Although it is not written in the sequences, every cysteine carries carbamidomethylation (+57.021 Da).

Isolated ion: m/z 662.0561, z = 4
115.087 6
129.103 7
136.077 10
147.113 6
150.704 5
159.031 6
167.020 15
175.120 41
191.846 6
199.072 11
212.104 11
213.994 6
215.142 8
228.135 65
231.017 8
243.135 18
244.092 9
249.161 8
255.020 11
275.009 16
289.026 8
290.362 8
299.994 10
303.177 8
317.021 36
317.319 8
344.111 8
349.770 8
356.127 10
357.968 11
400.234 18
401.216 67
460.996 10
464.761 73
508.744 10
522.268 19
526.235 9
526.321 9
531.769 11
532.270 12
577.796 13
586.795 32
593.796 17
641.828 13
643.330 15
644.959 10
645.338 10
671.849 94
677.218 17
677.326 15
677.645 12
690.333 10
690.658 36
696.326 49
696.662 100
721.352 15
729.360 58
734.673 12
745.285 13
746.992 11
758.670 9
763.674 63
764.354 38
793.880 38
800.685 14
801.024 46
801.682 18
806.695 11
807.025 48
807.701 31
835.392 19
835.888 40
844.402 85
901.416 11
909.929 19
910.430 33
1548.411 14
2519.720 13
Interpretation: GGLESDGPNMTEN[Deamidated]GLEDESRPQRR (confidence 0.99)
Mods: deamidation on N13 | Theoretical neutral mass: 2644.1783 Da | Precursor mass error: +6.4 ppm | Intensity explained: 56% | Bond coverage: 17 of 23 | Measured neutral mass: 2644.195 Da | Residues whose order the peaks leave open: G1-L3, S19-R23
Assignments:
175.120  y1
212.104  internal-PN
228.135  b3
243.135  internal-LE
400.234  y6^2+
464.761  y7^2+
522.268  y8^2+
577.796  y9-H2O^2+
586.795  y9^2+
643.330  y10^2+
644.959  y16^3+
671.849  y11^2+
677.326  y17^3+
696.326  y18^3+
696.662  y18^3+ iso1
729.360  y12^2+
734.673  y19^3+
763.674  y20^3+
793.880  y13^2+
806.695  y21^3+
835.392  y14-H2O^2+
835.888  y14-NH3^2+
844.402  y14^2+
901.416  y15-NH3^2+
909.929  y15^2+
910.430  y15^2+ iso1

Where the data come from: Organism(s): Homo sapiens. The fragmentation method was HCD.